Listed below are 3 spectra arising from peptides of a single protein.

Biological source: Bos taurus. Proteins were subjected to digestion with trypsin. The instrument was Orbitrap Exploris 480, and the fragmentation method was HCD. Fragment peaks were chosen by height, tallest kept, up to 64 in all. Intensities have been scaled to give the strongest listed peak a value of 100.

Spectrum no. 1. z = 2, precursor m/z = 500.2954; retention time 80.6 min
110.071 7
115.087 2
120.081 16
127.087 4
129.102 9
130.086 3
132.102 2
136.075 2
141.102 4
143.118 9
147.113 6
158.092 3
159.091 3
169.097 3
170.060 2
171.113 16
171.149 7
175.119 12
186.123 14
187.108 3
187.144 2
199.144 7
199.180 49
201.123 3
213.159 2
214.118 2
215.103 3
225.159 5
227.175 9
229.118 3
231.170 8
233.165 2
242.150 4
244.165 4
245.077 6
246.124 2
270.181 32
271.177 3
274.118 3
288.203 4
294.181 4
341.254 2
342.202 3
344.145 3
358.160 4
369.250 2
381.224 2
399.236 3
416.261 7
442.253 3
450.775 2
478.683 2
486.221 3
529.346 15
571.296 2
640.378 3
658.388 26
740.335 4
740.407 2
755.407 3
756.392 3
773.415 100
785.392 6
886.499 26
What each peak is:
y6: 773.415
a2: 199.180
y7: 886.499
y5: 658.388
y4: 529.346
y1: 175.119
b2: 227.175
y3: 416.261
int DE: 245.077
int LDE: 358.160
y2: 288.203
int LQ: 242.150
int LD: 229.118
y6-NH3: 756.392
y2-NH3: 271.177
y5-H2O: 640.378
y3-NH3: 399.236
y6-H2O: 755.407
b3: 342.202
y1-NH3: 158.092
int LD-CO: 201.123
int DELQ: 486.221
Matches:
- LLDELQLR, 0.99

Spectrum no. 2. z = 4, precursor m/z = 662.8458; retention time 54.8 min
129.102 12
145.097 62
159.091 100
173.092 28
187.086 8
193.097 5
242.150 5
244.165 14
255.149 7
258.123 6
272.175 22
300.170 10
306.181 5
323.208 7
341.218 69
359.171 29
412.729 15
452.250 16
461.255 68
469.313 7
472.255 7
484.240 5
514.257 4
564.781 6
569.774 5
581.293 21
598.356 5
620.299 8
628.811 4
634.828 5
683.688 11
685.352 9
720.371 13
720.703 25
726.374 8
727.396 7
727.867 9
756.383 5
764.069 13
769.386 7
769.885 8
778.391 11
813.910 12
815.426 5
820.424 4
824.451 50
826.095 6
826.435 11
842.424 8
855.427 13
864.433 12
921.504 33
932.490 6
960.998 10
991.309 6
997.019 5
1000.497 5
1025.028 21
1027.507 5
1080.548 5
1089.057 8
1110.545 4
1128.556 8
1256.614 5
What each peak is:
imm W: 159.091
y3: 341.218
y8++: 461.255
a2: 145.097
y7: 824.451
y8: 921.504
b3: 359.171
b2: 173.092
int WL-CO: 272.175
int PPEEK: 581.293
y20++: 1025.028
y8-H2O++: 452.250
y7++: 412.729
y2: 244.165
y22+++: 764.069
b17-H2O++: 855.427
b16++: 813.910
y1-H2O: 129.102
b17++: 864.433
y23+++ M+1: 826.435
y20+++: 683.688
int WL: 300.170
y18++: 960.998
y21++: 1089.057
y21+++: 726.374
y6: 727.396
y4: 469.313
b4: 472.255
y3-H2O: 323.208
y17++: 932.490
int AW: 258.123
y23+++: 826.095
int LQ: 242.150
int PEEK: 484.240
y5: 598.356
y15++: 815.426
y21-NH3++: 1080.548
Matches:
- TAWLQGAGPHRPAPGETPPEEKPPK, 0.99

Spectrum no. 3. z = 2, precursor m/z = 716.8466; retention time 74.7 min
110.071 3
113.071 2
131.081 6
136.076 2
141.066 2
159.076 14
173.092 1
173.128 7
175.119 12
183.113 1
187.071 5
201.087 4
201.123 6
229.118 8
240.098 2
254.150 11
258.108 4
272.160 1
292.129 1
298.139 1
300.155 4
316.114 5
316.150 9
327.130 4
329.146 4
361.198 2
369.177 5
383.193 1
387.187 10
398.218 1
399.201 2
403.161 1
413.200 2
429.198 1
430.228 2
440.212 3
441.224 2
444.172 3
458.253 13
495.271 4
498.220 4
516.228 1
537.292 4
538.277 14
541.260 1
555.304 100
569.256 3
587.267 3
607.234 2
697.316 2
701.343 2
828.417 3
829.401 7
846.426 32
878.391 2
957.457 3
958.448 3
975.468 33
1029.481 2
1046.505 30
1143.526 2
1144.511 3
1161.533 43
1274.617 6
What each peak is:
y4: 555.304
y9: 1161.533
y7: 975.468
y6: 846.426
y8: 1046.505
b2: 159.076
y4-NH3: 538.277
y3: 458.253
y1: 175.119
b3-H2O: 254.150
b4: 387.187
int SLD: 316.150
int LD: 229.118
y6-NH3: 829.401
int SL-CO: 173.128
a2: 131.081
y10: 1274.617
int SL: 201.123
b4-H2O: 369.177
int DAE: 316.114
int DA: 187.071
int AE: 201.087
int EQ: 258.108
y4-H2O: 537.292
int LDA: 300.155
int AEQ: 329.146
y7-H2O: 957.457
b5-H2O: 440.212
b6: 587.267
y7-NH3: 958.448
y9-NH3: 1144.511
int DAEQ: 444.172
b6-H2O: 569.256
imm Y: 136.076
int EQ-H2O: 240.098
y5-NH3: 701.343
b2-H2O: 141.066
y8-NH3: 1029.481
y9-H2O: 1143.526
y3-NH3: 441.224
y2: 361.198
b7-H2O: 697.316
b8: 878.391
int QY: 292.129
b3: 272.160
int SLD-H2O: 298.139
int AE-CO: 173.092
int LDAE: 429.198
int SL-H2O: 183.113
Matches:
- ASLDAEQYPPWR, 0.99

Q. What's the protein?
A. Rod outer segment membrane protein 1 (ROM1, P52205).

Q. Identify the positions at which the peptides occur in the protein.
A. ASLDAEQYPPWR (86-97), LLDELQLR (158-165), TAWLQGAGPHRPAPGETPPEEKPPK (321-345).

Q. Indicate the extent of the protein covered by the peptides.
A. Out of 351 residues, 45; that is 13%.